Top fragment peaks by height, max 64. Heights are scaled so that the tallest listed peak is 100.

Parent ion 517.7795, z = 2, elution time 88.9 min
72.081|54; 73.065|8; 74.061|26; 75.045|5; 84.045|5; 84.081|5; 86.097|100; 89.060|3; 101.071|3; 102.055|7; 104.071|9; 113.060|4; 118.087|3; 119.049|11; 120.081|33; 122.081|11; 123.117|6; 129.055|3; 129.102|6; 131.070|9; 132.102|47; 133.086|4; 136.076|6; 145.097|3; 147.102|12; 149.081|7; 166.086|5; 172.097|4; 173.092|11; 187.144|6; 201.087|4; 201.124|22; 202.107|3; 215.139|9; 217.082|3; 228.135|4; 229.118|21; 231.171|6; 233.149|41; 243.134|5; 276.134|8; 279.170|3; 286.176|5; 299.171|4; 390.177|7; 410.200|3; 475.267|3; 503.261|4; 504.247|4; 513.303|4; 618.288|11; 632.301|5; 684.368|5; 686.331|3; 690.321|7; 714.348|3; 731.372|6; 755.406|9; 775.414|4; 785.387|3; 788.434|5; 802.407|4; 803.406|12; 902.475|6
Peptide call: VEFQNLATL 99%
Calculated mass: 1033.5444 Da
Matched intensity: 69%
Backbone bonds with an ion: 6 of 8
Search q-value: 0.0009
Protein: DNA-directed RNA polymerase II subunit RPB1 (POLR2A, P24928)
Precursor neutral mass: 1033.544 Da
Fragment annotation: 132.102 is y1, 233.149 is y2, 229.118 is b2, 504.247 is b4, 618.288 is b5, 731.372 is b6, 802.407 is b7, 215.139 is y2-18, 286.176 is y3-18, 513.303 is y5-18, 788.434 is y7-18, 714.348 is b6-17, 785.387 is b7-17, 201.124 is a2, 145.097 is internal AT-28, 173.092 is internal AT, 228.135 is internal NL, 276.134 is internal FQ, 299.171 is internal NLA, 390.177 is internal FQN, 503.261 is internal FQNL, 72.081 is imm(V), 74.061 is imm(T), 84.045 is imm(E-18), 86.097 is imm(L/I), 101.071 is imm(Q), 102.055 is imm(E), 120.081 is imm(F)

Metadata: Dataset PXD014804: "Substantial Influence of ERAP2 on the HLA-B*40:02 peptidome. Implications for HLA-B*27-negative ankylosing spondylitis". The biological source of the sample is Homo sapiens. Sample details: strain: HMy2.C1R transfected with HLA-B*40:02; material: B lymphoblastoid cells; extract: HLA class I-bound peptides (W6/32 immunoaffinity, acid elution). Was there a digestion step? No, the peptides were measured without protease treatment. The mass spectrometer used was Q Exactive, with HCD as the fragmentation method.